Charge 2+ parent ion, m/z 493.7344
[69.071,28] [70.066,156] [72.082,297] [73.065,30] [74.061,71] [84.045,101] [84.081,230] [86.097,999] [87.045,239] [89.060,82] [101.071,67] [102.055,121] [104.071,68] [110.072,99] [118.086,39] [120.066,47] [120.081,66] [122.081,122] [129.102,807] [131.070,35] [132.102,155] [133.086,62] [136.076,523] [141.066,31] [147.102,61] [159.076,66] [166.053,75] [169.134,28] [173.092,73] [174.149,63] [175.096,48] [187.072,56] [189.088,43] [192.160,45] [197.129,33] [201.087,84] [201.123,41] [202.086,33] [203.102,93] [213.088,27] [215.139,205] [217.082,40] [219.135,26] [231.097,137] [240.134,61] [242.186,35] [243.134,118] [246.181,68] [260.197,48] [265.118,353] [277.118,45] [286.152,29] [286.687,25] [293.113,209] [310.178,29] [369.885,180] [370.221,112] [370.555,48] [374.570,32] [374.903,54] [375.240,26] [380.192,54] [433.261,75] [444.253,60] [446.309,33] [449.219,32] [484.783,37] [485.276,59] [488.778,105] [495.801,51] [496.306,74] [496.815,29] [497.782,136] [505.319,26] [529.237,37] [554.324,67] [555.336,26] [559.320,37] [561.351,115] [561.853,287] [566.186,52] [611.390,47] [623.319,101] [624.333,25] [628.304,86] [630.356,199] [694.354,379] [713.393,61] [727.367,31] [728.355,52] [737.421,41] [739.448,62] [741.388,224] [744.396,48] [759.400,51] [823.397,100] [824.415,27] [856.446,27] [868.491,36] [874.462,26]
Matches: {"YEASM[+15.9949]TRL": "very likely, 95%"}
Modified residues: oxidation on M5
Elemental formula: C41H67N11O15S
Matched intensity: 33%
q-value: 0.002
Species: Homo sapiens
Order taken from the database: S4-R7
Fragment ions:
m/z 74.061: imm. T
m/z 84.045: imm. E-H2O
m/z 86.097: imm. L/I
m/z 102.055: imm. E
m/z 132.102: y1
m/z 136.076: imm. Y
m/z 265.118: a2
m/z 293.113: b2
m/z 559.320: y5-CH4SO
m/z 623.319: y5
m/z 630.356: y6-CH4SO
m/z 694.354: y6
m/z 759.400: y7-CH4SO
m/z 823.397: y7

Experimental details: The sample was obtained from Homo sapiens. Conditions of this sample: strain: HMy2.C1R transfected with HLA-B*40:02; material: B lymphoblastoid cells; extract: HLA class I-bound peptides (W6/32 immunoaffinity, acid elution). Digestion protocol: none (no protease). Instrument: Q Exactive; fragmentation: HCD.